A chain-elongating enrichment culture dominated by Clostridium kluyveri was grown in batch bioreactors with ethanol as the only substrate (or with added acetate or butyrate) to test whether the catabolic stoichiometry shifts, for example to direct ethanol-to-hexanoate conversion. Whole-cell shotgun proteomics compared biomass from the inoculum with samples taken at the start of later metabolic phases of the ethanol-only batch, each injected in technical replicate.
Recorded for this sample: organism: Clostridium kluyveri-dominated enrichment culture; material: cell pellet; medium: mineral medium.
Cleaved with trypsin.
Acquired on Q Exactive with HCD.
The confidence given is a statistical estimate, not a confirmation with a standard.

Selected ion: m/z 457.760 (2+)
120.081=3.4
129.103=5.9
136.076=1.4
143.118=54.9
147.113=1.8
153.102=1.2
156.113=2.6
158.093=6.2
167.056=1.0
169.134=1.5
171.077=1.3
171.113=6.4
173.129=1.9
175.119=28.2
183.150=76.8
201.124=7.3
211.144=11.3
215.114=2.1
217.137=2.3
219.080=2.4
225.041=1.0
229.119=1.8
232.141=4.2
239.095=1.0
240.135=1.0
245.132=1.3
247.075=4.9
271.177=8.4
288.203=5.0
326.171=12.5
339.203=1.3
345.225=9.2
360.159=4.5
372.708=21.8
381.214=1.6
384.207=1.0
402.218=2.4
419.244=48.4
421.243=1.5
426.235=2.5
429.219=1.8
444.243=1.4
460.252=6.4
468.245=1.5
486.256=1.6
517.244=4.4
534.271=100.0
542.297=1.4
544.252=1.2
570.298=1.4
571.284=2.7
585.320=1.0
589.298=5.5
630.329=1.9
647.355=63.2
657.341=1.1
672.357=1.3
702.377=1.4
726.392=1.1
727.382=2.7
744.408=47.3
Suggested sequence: GIPIDMLR
ID confidence: almost certain, 99%
Monoisotopic mass: 913.5055 Da
Intensity explained: 86%
Order taken from the database: G1-I2
What each peak is: 143.12 is a2, 153.10 is b2-H2O, 158.09 is y1-NH3, 171.11 is b2, 175.12 is y1, 183.15 is IP-CO internal, 211.14 is IP internal, 217.14 is ML-CO internal, 219.08 is DM-CO internal, 245.13 is ML internal, 247.08 is DM internal, 271.18 is y2-NH3, 288.20 is y2, 326.17 is PID internal, 360.16 is IDM internal, 372.71 is y6++, 402.22 is y3-NH3, 419.24 is y3, 517.24 is y4-NH3, 534.27 is y4, 570.30 is PIDML internal, 630.33 is y5-NH3, 647.36 is y5, 726.39 is y6-H2O, 727.38 is y6-NH3, 744.41 is y6
Probably co-isolated: DLKEVSLEDLGR, charge 3, m/z 458.58; its peaks: 229.12 is b2, 232.14 is y2, 345.23 is y3, 460.25 is y4, 486.26 is b4, 585.32 is b5, 589.30 is y5, 672.36 is b6, 702.38 is y6